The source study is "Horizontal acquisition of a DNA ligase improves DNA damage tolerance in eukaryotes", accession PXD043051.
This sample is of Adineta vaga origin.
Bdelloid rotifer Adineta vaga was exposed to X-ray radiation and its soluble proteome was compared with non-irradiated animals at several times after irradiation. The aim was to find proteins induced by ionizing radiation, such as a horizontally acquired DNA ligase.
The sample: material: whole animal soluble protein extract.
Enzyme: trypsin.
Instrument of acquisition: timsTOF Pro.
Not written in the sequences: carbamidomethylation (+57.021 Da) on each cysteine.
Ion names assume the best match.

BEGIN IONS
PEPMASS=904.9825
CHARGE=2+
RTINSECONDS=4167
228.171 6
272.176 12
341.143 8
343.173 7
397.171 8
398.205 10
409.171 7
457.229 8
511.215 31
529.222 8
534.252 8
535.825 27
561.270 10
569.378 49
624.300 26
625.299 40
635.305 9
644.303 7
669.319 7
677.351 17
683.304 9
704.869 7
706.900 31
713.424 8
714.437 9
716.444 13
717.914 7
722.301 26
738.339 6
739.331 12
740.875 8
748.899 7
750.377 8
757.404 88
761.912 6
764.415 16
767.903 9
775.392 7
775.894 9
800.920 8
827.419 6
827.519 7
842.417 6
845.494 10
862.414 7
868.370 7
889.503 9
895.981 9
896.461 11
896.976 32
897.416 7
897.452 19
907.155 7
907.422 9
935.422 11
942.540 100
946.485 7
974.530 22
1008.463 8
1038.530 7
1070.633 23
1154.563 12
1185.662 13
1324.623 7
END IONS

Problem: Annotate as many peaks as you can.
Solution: 569.378 is y5, 716.444 is y6 +F, 845.494 is y7 +E, 942.540 is y8 +P, 1070.633 is y9 +K, 535.825 is y9 2+, 1185.662 is y10 +D, 706.900 is y12 2+ +NL, 764.415 is y13 2+ +D, 397.171 is b4, 511.215 is b5 +N, 624.300 is b6 +L, 739.331 is b7 +D, 669.319 is b12 2+, 722.301 is b7-NH3, 895.981 is parent-H2O 2+, 896.461 is parent-NH3 2+

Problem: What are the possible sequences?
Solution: (-17.03)-QGLDNLDKPEFPLAIR (prob. 99%)

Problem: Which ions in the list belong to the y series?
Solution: y5, y6, y7, y8, y9, y10, y12 and y13.

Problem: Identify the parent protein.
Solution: Uncharacterized protein (QVE165_LOCUS4923, A0A813TJ02, Adineta steineri), residues 1620 to 1635 (not unique: other genes encoding it, 6).

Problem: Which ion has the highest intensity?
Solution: m/z 942.540 represents y8, namely the last 8 residues (PEFPLAIR), charge 1+.